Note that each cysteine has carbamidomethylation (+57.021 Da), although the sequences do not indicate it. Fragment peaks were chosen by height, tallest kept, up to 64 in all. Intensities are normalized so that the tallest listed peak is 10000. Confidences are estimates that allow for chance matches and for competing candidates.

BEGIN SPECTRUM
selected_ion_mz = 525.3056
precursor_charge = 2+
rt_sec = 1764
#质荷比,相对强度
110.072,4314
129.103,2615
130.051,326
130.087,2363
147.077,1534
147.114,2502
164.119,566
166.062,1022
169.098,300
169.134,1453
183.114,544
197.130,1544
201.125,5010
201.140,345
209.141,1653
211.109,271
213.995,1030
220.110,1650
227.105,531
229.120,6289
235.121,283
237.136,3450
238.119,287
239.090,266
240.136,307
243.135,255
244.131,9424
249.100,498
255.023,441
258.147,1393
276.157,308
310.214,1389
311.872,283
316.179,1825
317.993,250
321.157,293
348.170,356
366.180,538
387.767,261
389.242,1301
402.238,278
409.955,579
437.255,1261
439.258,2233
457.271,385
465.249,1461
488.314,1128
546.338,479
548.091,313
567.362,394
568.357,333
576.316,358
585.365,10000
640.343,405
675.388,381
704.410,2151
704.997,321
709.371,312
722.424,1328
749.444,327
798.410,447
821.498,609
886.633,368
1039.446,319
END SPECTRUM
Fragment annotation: immonium H at 110.072 | y(1)-H2O at 129.103 | y(1)-NH3 at 130.087 | y(1) at 147.114 | int(PV-CO) at 169.134 | int(PV) at 197.130 | a(2) at 201.125 | int(VH-CO) at 209.141 | b(2)-H2O at 211.109 | b(2) at 229.120 | int(HP) at 235.121 | int(VH) at 237.136 | int(LE) at 243.135 | y(2)-H2O at 258.147 | y(2) at 276.157 | int(PVL) at 310.214 | int(EVH-H2O) at 348.170 | int(EVH) at 366.180 | y(3) at 389.242 | a(4) at 437.255 | int(PVLE) at 439.258 | b(4) at 465.249 | y(4) at 488.314 | y(5) at 585.365 | y(6)-H2O at 704.410 | y(6) at 722.424 | y(7) at 821.498
Peptide call: VEVHPVLEK (prob. 99%)
Mods: none
Precursor mass error: +4.7 ppm
Precursor neutral mass: 1048.597 Da
Stretches of unproven order: V1-E2

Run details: Sample source (organism): Homo sapiens. Fragmentation mode: HCD.